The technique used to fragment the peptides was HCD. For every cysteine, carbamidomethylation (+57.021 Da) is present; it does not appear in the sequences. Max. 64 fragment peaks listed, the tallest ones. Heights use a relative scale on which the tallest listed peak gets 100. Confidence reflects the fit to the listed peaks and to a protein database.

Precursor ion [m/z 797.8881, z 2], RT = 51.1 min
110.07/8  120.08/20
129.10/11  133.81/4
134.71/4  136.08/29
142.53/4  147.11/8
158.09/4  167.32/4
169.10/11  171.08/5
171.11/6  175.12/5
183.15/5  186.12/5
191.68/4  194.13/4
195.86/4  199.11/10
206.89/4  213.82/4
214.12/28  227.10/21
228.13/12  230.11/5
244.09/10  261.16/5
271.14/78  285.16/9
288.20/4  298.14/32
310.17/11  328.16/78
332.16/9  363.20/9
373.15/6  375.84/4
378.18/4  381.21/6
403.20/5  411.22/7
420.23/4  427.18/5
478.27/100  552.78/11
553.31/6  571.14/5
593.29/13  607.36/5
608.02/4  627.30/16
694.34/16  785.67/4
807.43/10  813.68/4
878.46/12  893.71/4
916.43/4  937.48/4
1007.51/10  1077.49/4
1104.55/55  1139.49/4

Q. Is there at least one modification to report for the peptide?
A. Yes, record carbamylation on the N-terminus.

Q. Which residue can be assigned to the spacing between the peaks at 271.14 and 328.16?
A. Gap of 57.02 observed, consistent with residue mass 57.02 for glycine (G).

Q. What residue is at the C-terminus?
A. Lysine, K.

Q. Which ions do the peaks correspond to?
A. [(147.11, "y1 +K"), (310.17, "y2 +Y"), (381.21, "y3 +A"), (478.27, "y4 +P"), (593.29, "y5 +D"), (694.34, "y6 +T"), (807.43, "y7 +I"), (878.46, "y8 +A"), (1007.51, "y9 +E"), (1104.55, "y10 +P"), (552.78, "y10^2"), (214.12, "b2 +[Carbamyl]-GL"), (271.14, "b3 +G"), (328.16, "b4 +G"), (129.10, "y1-H2O"), (363.20, "y3-H2O"), (186.12, "a2"), (169.10, "int PA"), (171.11, "int LG"), (199.11, "int PE-CO"), (227.10, "int PE"), (228.13, "int LGG"), (298.14, "int PEA"), (332.16, "int PAY"), (411.22, "int PEAI"), (627.30, "int PEAITD"), (136.08, "immonium Y")]

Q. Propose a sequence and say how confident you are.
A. [Carbamyl]-GLGGYPEAITDPAYK, 0.99

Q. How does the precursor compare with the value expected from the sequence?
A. The m/z should be 797.8910 in theory, so the error is -3.7 ppm.